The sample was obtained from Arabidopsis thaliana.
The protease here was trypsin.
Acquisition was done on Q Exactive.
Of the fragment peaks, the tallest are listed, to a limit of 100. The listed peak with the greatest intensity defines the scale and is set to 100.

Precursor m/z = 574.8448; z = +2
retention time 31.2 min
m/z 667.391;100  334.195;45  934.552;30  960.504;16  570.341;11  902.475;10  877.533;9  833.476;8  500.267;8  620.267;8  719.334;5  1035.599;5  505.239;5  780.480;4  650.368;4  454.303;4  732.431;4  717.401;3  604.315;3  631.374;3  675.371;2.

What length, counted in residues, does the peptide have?
Peptide length = 11 residues.

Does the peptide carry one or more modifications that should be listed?
No, none.

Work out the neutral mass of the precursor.
1147.675 Da, the result of (m/z minus 1.00728) times 2.

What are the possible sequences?
1) LTGPIPPQIGR, 99%

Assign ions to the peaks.
570.341 y5, 667.391 y6, 334.195 y6^2, 780.480 y7, 877.533 y8, 934.552 y9, 1035.599 y10, 650.368 y6-NH3

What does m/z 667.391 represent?
The ion y6 accounts for m/z 667.391: the last 6 residues (PPQIGR), charge 1+.

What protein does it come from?
Leucine-rich repeat (LRR) family protein (MFB13.23, F4K217), residues 109 to 119; it is shared, with other genes numbering 1.

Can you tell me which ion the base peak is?
m/z 667.391 is identified as y6, representing the last 6 residues (PPQIGR), charge 1+.